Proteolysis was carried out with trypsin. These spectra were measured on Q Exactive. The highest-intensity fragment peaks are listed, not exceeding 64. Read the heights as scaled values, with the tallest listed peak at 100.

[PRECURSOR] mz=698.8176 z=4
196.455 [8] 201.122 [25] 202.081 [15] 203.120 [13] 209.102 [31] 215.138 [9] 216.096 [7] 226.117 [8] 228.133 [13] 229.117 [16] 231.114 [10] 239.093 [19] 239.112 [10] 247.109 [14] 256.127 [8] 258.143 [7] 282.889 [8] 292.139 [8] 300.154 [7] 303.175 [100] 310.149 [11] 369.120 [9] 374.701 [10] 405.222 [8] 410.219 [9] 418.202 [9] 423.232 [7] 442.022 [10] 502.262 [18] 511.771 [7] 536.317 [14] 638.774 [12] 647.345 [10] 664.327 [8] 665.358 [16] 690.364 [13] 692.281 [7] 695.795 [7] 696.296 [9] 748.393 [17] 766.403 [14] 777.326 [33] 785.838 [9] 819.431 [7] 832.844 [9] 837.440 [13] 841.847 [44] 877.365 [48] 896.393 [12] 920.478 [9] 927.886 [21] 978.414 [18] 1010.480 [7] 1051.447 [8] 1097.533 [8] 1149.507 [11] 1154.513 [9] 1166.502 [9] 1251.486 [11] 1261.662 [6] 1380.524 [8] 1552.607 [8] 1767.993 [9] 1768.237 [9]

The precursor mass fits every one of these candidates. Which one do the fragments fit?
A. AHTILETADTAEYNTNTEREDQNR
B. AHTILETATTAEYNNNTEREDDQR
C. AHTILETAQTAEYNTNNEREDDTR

B fits best.

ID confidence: 90%
Assigned peaks: [(303.175, "y2"), (418.202, "y3"), (638.774, "y10++"), (695.795, "y11++"), (777.326, "y12++"), (841.847, "y13++"), (877.365, "y14++"), (927.886, "y15++"), (978.414, "y16++"), (209.102, "b2"), (310.149, "b3"), (423.232, "b4"), (536.317, "b5"), (665.358, "b6"), (766.403, "b7"), (837.440, "b8"), (832.844, "y13-H2O++"), (292.139, "b3-H2O"), (405.222, "b4-H2O"), (647.345, "b6-H2O"), (748.393, "b7-H2O"), (374.701, "b7-H2O++"), (819.431, "b8-H2O"), (410.219, "b8-H2O++"), (920.478, "b9-H2O"), (215.138, "int. TI"), (216.096, "int. NT"), (239.112, "int. HT"), (696.296, "y11++ 13C")]